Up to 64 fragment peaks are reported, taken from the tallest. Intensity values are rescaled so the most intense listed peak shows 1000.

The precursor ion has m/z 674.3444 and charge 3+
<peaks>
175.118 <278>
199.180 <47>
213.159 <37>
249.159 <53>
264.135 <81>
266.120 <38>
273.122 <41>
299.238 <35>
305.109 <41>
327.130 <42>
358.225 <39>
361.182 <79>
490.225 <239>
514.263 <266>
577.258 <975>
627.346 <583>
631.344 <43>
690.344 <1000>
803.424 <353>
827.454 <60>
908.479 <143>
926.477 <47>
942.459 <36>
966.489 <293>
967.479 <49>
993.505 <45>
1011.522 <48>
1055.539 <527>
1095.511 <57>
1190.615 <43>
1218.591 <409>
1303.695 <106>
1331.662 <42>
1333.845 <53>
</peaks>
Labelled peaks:
175.118 → y1
361.182 → y3
490.225 → y4
577.258 → y5
690.344 → y6
803.424 → y7
966.489 → y8
1095.511 → y9
514.263 → b4
627.346 → b5
926.477 → b8
1055.539 → b9
1218.591 → b10
1331.662 → b11
273.122 → y2-NH3
908.479 → b8-H2O
1303.695 → a11
Match: LRDEIPTTEYLISEADR
Match confidence: 99%
Not ruled out: none
Modified residues: none | Chemical formula: C87H141N23O32 | Calculated mass: 2020.0113 Da | Precursor mass error: +0.0 ppm | Intensity explained: 87% | Bonds covered: 10 of 16

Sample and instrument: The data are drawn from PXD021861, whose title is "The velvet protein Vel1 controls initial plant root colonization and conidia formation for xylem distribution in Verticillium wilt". Sample species: Verticillium dahliae JR2. Conditions of this sample: strain: JR2; material: mycelium; medium: potato dextrose medium; time: 72 h growth; extract: GFP-Trap affinity pull-down. Cleavage enzyme: trypsin. Acquired on Q Exactive HF. Peaks come from MaxQuant's processed lists, in which most multiply charged fragments are given as 1+.